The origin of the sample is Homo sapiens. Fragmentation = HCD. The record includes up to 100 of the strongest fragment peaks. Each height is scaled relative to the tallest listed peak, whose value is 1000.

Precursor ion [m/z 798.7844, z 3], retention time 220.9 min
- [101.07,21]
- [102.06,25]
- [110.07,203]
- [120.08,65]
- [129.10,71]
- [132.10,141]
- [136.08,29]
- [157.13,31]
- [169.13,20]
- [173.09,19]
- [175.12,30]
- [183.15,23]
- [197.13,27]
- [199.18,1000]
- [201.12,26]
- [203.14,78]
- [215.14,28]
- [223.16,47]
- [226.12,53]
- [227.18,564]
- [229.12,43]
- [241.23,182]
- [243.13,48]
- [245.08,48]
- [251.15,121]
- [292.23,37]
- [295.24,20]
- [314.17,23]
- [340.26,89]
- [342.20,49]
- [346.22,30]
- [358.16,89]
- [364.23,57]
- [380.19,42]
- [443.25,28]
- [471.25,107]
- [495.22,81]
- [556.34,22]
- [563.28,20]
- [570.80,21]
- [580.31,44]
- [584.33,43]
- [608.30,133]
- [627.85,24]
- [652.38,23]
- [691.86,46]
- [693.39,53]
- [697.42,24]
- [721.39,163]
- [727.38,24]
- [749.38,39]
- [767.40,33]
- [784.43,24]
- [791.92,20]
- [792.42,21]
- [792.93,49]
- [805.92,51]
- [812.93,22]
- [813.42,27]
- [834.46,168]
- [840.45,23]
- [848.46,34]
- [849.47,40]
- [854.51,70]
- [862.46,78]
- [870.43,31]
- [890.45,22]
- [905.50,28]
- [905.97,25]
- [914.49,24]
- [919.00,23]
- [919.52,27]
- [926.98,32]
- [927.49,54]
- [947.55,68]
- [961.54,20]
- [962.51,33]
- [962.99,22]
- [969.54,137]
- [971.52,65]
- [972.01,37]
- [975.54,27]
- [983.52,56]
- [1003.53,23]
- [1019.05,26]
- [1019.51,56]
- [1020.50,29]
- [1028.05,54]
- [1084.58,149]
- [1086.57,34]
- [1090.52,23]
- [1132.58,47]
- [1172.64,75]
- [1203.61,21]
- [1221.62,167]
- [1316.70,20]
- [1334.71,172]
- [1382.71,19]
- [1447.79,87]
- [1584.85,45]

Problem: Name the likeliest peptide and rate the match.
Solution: LIILDEIHLLHDDRGPVLEAL
Conf.: secure, 99%

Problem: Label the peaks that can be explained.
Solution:
imm(E) 102.06
imm(H) 110.07
y1 132.10
int(PV-CO) 169.13
int(PV) 197.13
a2 199.18
int(LD-CO) 201.12
y2 203.14
int(EI-CO) 215.14
int(IH-CO) 223.16
b2 227.18
int(LD) 229.12
int(EI) 243.13
int(DE) 245.08
int(IH) 251.15
y3-H2O 314.17
b3 340.26
int(ILD) 342.20
int(LDE) 358.16
int(IHL) 364.23
int(EIH) 380.19
int(ILDE) 471.25
int(DEIH) 495.22
b6 697.42
y14(2+) 792.93
b14-NH3(2+) 840.45
y15(2+) 849.47
y8 854.51
b8 947.55
y17-H2O(2+) 962.51
y17-NH3(2+) 962.99
y9 969.54
b17(2+) 975.54
y18-H2O(2+) 1019.05
y18(2+) 1028.05
y11-H2O 1203.61
y11 1221.62
y12-H2O 1316.70
y12 1334.71
y13 1447.79
y14 1584.85